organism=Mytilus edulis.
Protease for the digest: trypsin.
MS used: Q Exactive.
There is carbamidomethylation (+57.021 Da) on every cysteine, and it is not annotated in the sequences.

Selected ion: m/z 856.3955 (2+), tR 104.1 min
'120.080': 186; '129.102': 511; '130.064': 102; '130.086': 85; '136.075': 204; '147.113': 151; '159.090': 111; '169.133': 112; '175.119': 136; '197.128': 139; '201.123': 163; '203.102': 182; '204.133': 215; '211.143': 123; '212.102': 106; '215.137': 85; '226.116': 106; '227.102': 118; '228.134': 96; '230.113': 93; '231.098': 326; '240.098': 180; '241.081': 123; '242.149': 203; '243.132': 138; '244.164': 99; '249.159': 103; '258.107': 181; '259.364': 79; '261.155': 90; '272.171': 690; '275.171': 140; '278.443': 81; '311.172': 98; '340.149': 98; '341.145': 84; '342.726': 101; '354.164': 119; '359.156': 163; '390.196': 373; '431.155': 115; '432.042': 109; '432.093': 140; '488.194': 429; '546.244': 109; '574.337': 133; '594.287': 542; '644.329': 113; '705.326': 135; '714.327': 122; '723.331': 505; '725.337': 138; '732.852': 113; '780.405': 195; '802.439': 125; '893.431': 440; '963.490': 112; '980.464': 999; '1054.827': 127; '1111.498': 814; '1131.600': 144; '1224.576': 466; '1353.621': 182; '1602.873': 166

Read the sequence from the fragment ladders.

The 2+ precursor at m/z 856.3955 corresponds to a neutral mass of 1710.776 Da.

Start at 19.018 (water plus a proton) and follow the y series from the C-terminus:
y1 147.113: +128.095 = K
y2 204.133: +57.020 = G
y3 275.171: +71.038 = A
y4 390.196: +115.025 = D
y6 594.287: +204.091 = a gap that fits F + G (order open)
y7 723.331: +129.044 = E
y9 893.431: +170.100 = a gap that fits A + V, or G + L/I (order open)
y10 980.464: +87.033 = S
y11 1111.498: +131.034 = M
y12 1224.576: +113.078 = L/I
y13 1353.621: +129.045 = E
Taking the last y ion from MH+ leaves 358.16 = a gap, not read here

Stepping through the b ions from the N-terminus, beginning from a proton (1.007):
b2 231.098: +230.091 = a gap that fits E + T, or M + V (order open)
b3 359.156: +128.058 = Q
b4 488.194: +129.038 = E

Together the steps give <gap 230.091>QELMS<gap 170.100>E<gap 204.091>DAGK, with each open stretch written as its mass. Any L could be I.

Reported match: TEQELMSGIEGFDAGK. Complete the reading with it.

230.091 Da is TE, whose residues add up to 230.090.
170.100 Da is GI, whose residues add up to 170.106.
204.091 Da is GF, whose residues add up to 204.090.
Whole peptide: calculated 1710.777 Da, measured 1710.776.

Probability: 99%
Peaks accounted for: y(1) = 147.11, y(2) = 204.13, y(3) = 275.17, y(4) = 390.20, y(6) = 594.29, y(7) = 723.33, y(9) = 893.43, y(10) = 980.46, y(11) = 1111.50, y(12) = 1224.58, y(13) = 1353.62, b(2) = 231.10, b(3) = 359.16, b(4) = 488.19, y(1)-H2O = 129.10, y(1)-NH3 = 130.09, y(7)-H2O = 705.33, y(14)-NH3++ = 732.85, b(3)-H2O = 341.15, b(6)-H2O = 714.33, a(2) = 203.10, int(EL-CO) = 215.14, int(EQ-CO) = 230.11, int(EQ-H2O) = 240.10, int(EL) = 243.13, int(EQ) = 258.11, immonium F = 120.08